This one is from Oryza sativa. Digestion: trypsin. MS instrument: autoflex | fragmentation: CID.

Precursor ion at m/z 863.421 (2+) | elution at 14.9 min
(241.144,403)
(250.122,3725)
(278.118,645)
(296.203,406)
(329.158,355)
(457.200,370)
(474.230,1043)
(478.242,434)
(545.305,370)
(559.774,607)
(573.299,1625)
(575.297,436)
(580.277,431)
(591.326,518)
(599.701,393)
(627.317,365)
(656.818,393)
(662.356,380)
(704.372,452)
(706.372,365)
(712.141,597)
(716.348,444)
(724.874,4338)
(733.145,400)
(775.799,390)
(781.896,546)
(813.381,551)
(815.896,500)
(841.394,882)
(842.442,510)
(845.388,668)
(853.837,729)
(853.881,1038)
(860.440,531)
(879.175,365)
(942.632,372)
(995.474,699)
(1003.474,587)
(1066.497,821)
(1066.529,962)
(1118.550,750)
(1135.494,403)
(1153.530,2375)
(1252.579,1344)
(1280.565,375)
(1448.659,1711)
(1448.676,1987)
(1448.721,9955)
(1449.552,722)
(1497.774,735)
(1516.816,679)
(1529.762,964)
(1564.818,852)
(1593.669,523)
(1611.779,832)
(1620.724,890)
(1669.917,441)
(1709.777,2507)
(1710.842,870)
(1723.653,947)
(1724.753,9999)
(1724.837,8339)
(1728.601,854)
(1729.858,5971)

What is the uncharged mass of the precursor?
1724.827 Da [(m/z − 1.00728) × 2].

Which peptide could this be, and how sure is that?
NYPVVSAEYQEAVEK
Assignment confidence: 99%
Close rivals: none

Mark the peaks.
575.297,y5
995.474,y8
1066.497,y9
1153.530,y10
1252.579,y11
1448.721,y13
724.874,y13++
1611.779,y14
278.118,b2
474.230,b4
573.299,b5
1280.565,b11
716.348,y13-NH3++
457.200,b4-NH3
250.122,a2
545.305,a5

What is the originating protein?
L-ascorbate peroxidase 1, cytosolic (APX1, Q10N21), residues 4 to 18.

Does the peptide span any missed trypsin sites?
Missed cleavages: none.

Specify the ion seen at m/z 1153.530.
For m/z 1153.530, the assignment is y10: the last 10 residues (SAEYQEAVEK), charge 1+.